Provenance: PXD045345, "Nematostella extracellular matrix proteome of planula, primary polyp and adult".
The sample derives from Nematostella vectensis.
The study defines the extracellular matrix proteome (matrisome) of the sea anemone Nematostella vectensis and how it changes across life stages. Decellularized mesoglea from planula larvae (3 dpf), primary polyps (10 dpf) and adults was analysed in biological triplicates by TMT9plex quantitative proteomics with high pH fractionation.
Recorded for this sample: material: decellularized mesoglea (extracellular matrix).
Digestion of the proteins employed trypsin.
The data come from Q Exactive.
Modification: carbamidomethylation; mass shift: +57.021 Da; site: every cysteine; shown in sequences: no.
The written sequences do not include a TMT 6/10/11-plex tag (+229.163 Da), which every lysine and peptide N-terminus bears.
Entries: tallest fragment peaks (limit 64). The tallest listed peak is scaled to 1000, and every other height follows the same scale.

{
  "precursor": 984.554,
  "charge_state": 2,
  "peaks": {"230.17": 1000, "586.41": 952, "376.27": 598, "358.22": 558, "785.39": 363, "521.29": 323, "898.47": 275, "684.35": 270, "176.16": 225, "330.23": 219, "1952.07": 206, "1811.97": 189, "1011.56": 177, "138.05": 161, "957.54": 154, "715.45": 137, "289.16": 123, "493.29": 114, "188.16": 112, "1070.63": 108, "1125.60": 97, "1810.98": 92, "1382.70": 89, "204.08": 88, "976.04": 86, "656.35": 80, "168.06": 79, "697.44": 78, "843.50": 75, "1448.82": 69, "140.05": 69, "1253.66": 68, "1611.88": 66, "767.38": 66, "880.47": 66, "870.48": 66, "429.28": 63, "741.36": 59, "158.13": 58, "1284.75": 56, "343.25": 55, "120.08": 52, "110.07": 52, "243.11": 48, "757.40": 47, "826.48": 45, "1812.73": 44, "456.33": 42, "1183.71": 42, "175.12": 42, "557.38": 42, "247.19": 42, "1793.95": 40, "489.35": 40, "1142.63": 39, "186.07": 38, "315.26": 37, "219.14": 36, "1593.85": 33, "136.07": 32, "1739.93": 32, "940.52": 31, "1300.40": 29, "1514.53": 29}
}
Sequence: QYYTLLNQEPLK
Reliability: confident
PTMs: only the fixed ones
Formula: C86[13C]8H148N18[15N]2O25
Intensity explained: 73%
Bond coverage: 11 of 11
Order not fixed by the main ion series: none
Peak assignments: intact tag at 230.17 | y3 at 586.41 | y1 at 376.27 | b1 at 358.22 | b4 at 785.39 | b2 at 521.29 | b5 at 898.47 | b3 at 684.35 | a1 at 330.23 | b6 at 1011.56 | y6 at 957.54 | y4 at 715.45 | a2 at 493.29 | y7 at 1070.63 | b7 at 1125.60 | b9 at 1382.70 | precursor-NH3++ at 976.04 | a3 at 656.35 | y4-H2O at 697.44 | y5 at 843.50 | b8 at 1253.66 | b4-H2O at 767.38 | b5-H2O at 880.47 | a5 at 870.48 | y9 at 1284.75 | int(NQ) at 243.11 | a4 at 757.40 | y5-NH3 at 826.48 | y8 at 1183.71 | y2 at 489.35 | y11-NH3 at 1593.85 | immonium Y at 136.07 | y6-NH3 at 940.52